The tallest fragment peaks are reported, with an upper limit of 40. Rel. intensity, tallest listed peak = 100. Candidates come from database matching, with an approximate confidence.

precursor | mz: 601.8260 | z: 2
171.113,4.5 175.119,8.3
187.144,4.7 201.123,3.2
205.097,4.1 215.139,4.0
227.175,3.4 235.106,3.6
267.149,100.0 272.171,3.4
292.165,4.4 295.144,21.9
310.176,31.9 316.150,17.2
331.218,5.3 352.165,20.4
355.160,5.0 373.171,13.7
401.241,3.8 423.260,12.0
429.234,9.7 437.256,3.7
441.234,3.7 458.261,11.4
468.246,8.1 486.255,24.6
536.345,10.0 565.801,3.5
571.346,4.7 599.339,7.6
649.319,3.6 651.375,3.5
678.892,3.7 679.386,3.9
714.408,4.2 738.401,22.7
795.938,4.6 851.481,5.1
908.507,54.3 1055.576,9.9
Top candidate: FFGISDLIYK (almost certain, 99%)
PTMs: none | Molecular formula: C60H87N11O15 | Theoretical neutral mass: 1201.6383 Da | Error: -0.7 ppm | Intensity explained: 74% | Bonds covered: 8 of 9 | Protein: Thiol:disulfide interchange protein, DsbA family (SPO3446, Q5LMW6) | Residues: 124-133 | Species: Ruegeria pomeroyi | Precursor neutral mass: 1201.637 Da | Order taken from the database: Y9-K10
Assigned peaks: internal-GI (171.113), internal-IS (201.123), internal-FG (205.097), internal-LI (227.175), a2 (267.149), y2-H2O (292.165), b2 (295.144), y2 (310.176), internal-ISD (316.150), b3 (352.165), internal-GISD (373.171), y3 (423.260), internal-ISDL (429.234), y4 (536.345), y5 (651.375), y6 (738.401), y7 (851.481), y8 (908.507), y9 (1055.576)

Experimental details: Species in the dataset: Alteromonas macleodii and Ruegeria pomeroyi DSS-3. The protease used was trypsin. Acquired on Orbitrap Fusion.